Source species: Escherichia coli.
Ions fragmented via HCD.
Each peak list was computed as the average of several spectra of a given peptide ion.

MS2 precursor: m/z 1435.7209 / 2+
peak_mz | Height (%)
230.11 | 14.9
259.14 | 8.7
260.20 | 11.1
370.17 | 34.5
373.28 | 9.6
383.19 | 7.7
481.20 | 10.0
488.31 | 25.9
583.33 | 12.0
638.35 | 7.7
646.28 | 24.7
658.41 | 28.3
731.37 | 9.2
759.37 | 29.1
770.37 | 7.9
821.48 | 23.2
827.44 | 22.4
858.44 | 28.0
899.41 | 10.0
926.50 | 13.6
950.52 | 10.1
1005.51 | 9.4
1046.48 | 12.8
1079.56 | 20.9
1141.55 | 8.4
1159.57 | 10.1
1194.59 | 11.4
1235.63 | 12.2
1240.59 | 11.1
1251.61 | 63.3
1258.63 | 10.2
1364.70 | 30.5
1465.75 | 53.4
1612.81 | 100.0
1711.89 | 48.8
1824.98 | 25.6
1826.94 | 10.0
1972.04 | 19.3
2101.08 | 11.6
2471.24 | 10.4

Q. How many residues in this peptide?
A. It has 26 residues.

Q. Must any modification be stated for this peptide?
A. No modification to report.

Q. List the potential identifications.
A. {"LASEPSGQEFLVFTLGDEEYGIDILK": "very strong, 99%"}

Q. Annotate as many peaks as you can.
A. y2 = 260.20, internal PSGQ = 370.17, y3 = 373.28, b4-H2O = 383.19, y4 = 488.31, internal PSGQEF = 646.28, y6 = 658.41, b8 = 770.37, y7 = 821.48, b9 = 899.41, y8 = 950.52, b10 = 1046.48, y9 = 1079.56, b11-H2O = 1141.55, b11 = 1159.57, y10 = 1194.59, y22++ = 1235.63, y11 = 1251.61, b12 = 1258.63, y12 = 1364.70, y13 = 1465.75, y14 = 1612.81, y15 = 1711.89, y16 = 1824.98, y17 = 1972.04, y18 = 2101.08

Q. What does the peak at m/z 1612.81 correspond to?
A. The annotation at m/z 1612.81 is y14, which stands for the last 14 residues (FTLGDEEYGIDILK), charge 1+.

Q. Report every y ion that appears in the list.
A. y2, y3, y4, y6, y7, y8, y9, y10, y11, y12, y13, y14, y15, y16, y17, y18 and y22.

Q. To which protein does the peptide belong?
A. Chemotaxis protein CheW (cheW, P0A964), residues 10 to 35.

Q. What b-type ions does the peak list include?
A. b8, b9, b10, b11 and b12.